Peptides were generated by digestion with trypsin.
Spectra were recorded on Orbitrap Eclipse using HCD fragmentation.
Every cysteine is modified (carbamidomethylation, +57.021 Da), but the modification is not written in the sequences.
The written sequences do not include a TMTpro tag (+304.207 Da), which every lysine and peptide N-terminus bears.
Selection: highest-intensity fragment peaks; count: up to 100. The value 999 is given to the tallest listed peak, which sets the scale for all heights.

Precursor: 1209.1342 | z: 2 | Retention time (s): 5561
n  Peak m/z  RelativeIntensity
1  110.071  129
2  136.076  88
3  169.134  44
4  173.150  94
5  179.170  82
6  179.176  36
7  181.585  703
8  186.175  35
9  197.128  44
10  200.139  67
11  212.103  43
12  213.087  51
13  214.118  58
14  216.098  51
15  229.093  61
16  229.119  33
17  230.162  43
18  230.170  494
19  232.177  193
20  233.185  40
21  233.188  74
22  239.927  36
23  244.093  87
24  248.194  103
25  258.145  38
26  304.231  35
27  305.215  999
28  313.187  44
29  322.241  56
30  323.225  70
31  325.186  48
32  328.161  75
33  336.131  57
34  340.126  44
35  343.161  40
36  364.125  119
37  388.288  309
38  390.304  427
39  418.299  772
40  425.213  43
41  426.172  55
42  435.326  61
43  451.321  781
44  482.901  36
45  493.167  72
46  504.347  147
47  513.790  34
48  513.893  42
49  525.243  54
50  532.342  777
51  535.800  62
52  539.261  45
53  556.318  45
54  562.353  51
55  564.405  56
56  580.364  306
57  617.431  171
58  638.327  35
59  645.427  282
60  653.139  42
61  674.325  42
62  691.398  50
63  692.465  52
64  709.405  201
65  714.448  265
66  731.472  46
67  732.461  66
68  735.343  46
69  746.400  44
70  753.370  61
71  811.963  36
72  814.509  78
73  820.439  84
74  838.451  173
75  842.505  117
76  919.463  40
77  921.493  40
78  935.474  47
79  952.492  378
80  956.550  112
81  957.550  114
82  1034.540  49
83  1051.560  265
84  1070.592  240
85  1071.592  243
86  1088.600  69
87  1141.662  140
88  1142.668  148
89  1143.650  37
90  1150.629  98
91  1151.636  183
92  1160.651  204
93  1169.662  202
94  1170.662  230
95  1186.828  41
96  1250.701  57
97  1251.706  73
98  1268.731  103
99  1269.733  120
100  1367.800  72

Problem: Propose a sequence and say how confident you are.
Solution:
1) LNIS[+79.9663]QNNVVVNEEEK: confident

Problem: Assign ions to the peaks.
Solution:
451.321: y1
580.364: y2
709.405: y3
838.451: y4
952.492: y5
1051.560: y6
1150.629: y7
418.299: b1
532.342: b2
645.427: b3
562.353: y2-18
691.398: y3-18
820.439: y4-18
935.474: y5-17
1034.540: y6-17
714.448: b4-98
842.505: b5-98
956.550: b6-98
1070.592: b7-98
1169.662: b8-98
1268.731: b9-98
1367.800: b10-98
390.304: a1
504.347: a2
617.431: a3
214.118: internal-NV
216.098: internal-NE-28
229.093: internal-NN
244.093: internal-NE
313.187: internal-NVV
328.161: internal-NNV
343.161: internal-VNE
305.215: tag ion
957.550: b6-98 M+1
1071.592: b7-98 M+1
1170.662: b8-98 M+1
1269.733: b9-98 M+1

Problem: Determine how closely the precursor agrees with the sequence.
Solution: Using the theoretical m/z of 1209.1321, one obtains an error of +1.7 ppm.